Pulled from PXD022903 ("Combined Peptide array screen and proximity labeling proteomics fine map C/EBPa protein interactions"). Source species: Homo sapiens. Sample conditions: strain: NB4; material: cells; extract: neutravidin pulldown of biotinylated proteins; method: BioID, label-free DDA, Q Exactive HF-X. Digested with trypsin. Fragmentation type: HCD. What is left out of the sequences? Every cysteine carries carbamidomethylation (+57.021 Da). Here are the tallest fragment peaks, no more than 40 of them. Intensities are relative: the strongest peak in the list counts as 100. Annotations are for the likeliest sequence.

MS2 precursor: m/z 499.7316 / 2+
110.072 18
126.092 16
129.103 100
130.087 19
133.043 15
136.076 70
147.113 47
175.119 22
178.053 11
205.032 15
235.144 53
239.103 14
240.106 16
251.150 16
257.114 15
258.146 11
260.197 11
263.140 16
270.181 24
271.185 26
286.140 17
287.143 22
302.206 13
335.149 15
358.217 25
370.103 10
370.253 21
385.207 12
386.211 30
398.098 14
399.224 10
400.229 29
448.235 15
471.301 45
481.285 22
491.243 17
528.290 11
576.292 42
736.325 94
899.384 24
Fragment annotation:
133.043 → immonium C(cam)
136.076 → immonium Y
175.119 → y1
235.144 → a2
263.140 → b2
335.149 → y2
448.235 → y3
576.292 → y4
736.325 → y5
899.384 → y6
Assignment: VYCQICR - very strong
Mods: only the fixed ones
Error: +1.3 ppm
Intensity explained: 36%
Protein's organism: Homo sapiens
Order not fixed by the main ion series: none